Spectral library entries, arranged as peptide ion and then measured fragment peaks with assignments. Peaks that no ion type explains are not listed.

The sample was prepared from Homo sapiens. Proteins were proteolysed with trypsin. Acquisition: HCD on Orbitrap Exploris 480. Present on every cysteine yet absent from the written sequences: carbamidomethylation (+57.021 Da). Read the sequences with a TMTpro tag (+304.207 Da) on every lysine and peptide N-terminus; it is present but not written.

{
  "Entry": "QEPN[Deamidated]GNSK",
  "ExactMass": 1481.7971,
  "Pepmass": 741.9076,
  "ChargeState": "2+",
  "ms2": [[1032.52,13,"y7-H2O+"],[945.46,15,"b6+"],[921.49,99,"y6+"],[824.44,21,"y5+"],[774.39,55,"b4+"],[709.42,78,"y4+"],[652.39,15,"y3+"],[562.32,89,"b2+"],[538.35,35,"y2+"],[534.32,37,"a2+"],[451.32,35,"y1+"],[433.27,100,"b1+"],[405.28,30,"a1+"],[305.21,49,"whole tag"]]
}
Match probability: 0.99

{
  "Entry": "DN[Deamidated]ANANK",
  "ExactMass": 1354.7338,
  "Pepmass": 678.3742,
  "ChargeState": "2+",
  "ms2": [[936.51,25,"y6+"],[905.43,11,"b6+"],[821.48,59,"y5+"],[804.45,7,"y5-NH3+"],[791.39,11,"b5+"],[750.44,18,"y4+"],[720.35,17,"b4+"],[636.40,20,"y3+"],[606.31,17,"b3+"],[565.36,24,"y2+"],[535.27,100,"b2+"],[451.32,33,"y1+"],[420.24,55,"b1+"],[305.21,33,"whole tag"]]
}
Match probability: 0.99

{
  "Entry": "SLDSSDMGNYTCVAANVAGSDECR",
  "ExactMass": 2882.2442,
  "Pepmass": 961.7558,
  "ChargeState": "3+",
  "ms2": [[1509.64,10,"y14+"],[1408.59,14,"y13+"],[1374.62,8,"b10+"],[1248.56,14,"y12+"],[1211.55,41,"b9+"],[1149.50,48,"y11+"],[1097.51,26,"b8+"],[1078.46,35,"y10+"],[1040.49,28,"b7+"],[1007.42,31,"y9+"],[909.45,100,"b6+"],[893.38,18,"y8+"],[891.44,20,"b6-H2O+"],[794.42,14,"b5+"],[794.31,62,"y7+"],[723.27,43,"y6+"],[707.39,16,"b4+"],[666.25,9,"y5+"],[620.36,40,"b3+"],[579.22,8,"y4+"],[505.33,14,"b2+"],[464.19,35,"y3+"],[392.25,14,"b1+"],[361.15,7,"int(TCV)"],[356.19,7,"int(VAAN)"],[335.15,28,"y2+"],[318.12,10,"y2-NH3+"],[262.09,9,"int(TC)"],[260.11,8,"int(CV)"],[232.11,13,"int(CV-CO)"],[186.09,7,"int(AN)"],[175.12,19,"y1+"],[158.09,7,"y1-NH3+"],[136.08,62,"Y immonium"]]
}
Match probability: 0.99